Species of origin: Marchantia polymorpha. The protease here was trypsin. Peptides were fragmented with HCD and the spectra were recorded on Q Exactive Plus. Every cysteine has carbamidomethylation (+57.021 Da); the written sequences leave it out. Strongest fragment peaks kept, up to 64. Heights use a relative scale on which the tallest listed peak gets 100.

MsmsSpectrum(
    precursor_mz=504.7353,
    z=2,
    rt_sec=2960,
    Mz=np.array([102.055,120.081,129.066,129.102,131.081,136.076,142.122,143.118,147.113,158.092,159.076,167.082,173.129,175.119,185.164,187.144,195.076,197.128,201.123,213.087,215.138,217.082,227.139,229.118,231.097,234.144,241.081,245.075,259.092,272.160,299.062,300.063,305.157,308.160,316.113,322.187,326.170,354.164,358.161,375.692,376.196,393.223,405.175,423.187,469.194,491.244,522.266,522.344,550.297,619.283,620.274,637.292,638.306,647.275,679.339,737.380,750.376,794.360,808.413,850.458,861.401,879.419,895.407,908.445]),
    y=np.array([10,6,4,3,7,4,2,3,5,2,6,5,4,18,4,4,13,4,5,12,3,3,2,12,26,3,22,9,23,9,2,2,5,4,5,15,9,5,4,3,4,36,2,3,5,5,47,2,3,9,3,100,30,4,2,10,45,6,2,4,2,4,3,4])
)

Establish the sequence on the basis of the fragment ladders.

With m/z 504.7353 and charge 2+, the precursor has a neutral mass of 1007.456 Da.

From the C-terminus, the y series, with water plus one proton (19.018) as its origin:
y1 175.119: +156.101 = R
y2 322.187: +147.068 = F
y3 393.223: +71.036 = A
y4 522.266: +129.043 = E
y5 637.292: +115.026 = D
y6 750.376: +113.084 = L/I
y7 879.419: +129.043 = E
Mass difference, last y ion to MH+: 129.04 = E

The matched sequence, EEIDEAFR, has a theoretical mass of 1007.456 Da. The ladders do not distinguish L from I.

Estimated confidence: 99%
Explained peaks:
- 102.055: a1
- 120.081: imm. F
- 158.092: y1-NH3
- 175.119: y1
- 201.123: internal-ID-CO
- 217.082: internal-DE-CO
- 229.118: internal-ID
- 231.097: a2
- 241.081: b2-H2O
- 245.075: internal-DE
- 259.092: b2
- 305.157: y2-NH3
- 316.113: internal-DEA
- 322.187: y2
- 354.164: b3-H2O
- 358.161: internal-EID
- 375.692: y6(2+)
- 376.196: y3-NH3
- 393.223: y3
- 469.194: b4-H2O
- 522.266: y4
- 619.283: y5-H2O
- 637.292: y5
- 750.376: y6
- 861.401: y7-H2O
- 879.419: y7